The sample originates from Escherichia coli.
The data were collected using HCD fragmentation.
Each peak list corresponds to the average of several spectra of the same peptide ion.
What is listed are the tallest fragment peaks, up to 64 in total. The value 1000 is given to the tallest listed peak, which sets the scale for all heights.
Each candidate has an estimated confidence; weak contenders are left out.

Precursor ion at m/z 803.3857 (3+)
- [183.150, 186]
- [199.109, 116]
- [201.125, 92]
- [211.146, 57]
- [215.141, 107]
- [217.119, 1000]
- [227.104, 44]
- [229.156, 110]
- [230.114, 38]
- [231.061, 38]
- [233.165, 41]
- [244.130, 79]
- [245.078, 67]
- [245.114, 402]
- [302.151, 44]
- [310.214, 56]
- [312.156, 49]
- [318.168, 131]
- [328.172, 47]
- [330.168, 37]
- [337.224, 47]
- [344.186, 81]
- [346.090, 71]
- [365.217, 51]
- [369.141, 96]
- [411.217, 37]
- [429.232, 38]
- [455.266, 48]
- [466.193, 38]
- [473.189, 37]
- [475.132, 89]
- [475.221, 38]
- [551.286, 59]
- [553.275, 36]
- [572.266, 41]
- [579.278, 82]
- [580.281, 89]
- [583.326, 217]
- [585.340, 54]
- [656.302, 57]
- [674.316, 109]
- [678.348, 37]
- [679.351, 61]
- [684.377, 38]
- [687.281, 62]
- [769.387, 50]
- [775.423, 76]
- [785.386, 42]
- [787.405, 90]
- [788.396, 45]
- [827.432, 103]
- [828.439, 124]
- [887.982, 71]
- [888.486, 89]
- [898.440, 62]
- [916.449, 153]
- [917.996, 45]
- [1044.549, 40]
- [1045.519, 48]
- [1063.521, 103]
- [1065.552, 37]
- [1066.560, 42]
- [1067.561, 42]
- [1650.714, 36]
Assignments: 217.119 (y2) | 318.168 (y3) | 475.221 (b4) | 674.316 (b6) | 787.405 (b7) | 916.449 (b8) | 1063.521 (b9) | 1650.714 (b14) | 199.109 (y2-H2O) | 328.172 (b3-H2O) | 656.302 (b6-H2O) | 769.387 (b7-H2O) | 898.440 (b8-H2O) | 1045.519 (b9-H2O) | 312.156 (EVT-H2O internal) | 330.168 (EVT internal) | 344.186 (TLE internal) | 346.090 (DDD internal) | 429.232 (VEVT internal) | 473.189 (DDEL internal) | 475.132 (DDDE internal) | 788.396 (b7 13C)
Putative peptide: MTLEQALEFIDDDELVEVTPT
ID confidence: 90%
Modified residues: none
Elemental formula: C105H166N22O40S
Calculated monoisotopic mass: 2407.1352 Da
Backbone bonds with an ion: 8 of 20